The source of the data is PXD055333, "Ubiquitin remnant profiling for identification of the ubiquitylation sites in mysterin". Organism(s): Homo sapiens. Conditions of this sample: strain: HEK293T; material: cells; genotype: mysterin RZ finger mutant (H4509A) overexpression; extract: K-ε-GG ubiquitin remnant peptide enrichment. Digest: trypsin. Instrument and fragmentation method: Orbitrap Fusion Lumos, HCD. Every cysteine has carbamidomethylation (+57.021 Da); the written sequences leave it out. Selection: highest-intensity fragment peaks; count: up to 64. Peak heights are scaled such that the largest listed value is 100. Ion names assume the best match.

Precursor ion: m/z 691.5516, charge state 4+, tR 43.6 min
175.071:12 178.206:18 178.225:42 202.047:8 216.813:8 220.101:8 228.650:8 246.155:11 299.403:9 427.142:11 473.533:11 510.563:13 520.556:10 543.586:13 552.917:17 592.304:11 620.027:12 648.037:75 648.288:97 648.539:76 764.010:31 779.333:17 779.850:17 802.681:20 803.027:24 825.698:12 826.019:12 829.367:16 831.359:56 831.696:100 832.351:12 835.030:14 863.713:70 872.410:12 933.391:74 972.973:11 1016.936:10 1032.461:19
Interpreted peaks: 246.155 (y2); 933.391 (y8); 1032.461 (y9); 1016.936 (y16^2); 764.010 (y18^3); 831.359 (y20^3); 863.713 (y21^3); 648.037 (y21^4); 175.071 (b2); 648.288 (y21^4 M+1); 648.539 (y21^4 M+2); 831.696 (y20^3 M+1)
Best candidate: SSPSDTRPK(gg)CGFCHVGEEENEAR, 90%
PTMs: a diglycine remnant of ubiquitin on K9
Molecular formula: C110H171N37O43S2
Precursor error: +0.0 ppm
Share of listed intensity explained: 63%
Protein: PHD finger protein 6 (PHF6, Q8IWS0)
Protein positions: 203-225
Species: Homo sapiens
Precursor neutral mass: 2762.177 Da
Residues the ladder does not order: S4-D5, T6-R7, P8-H14, G16-E21, A22-R23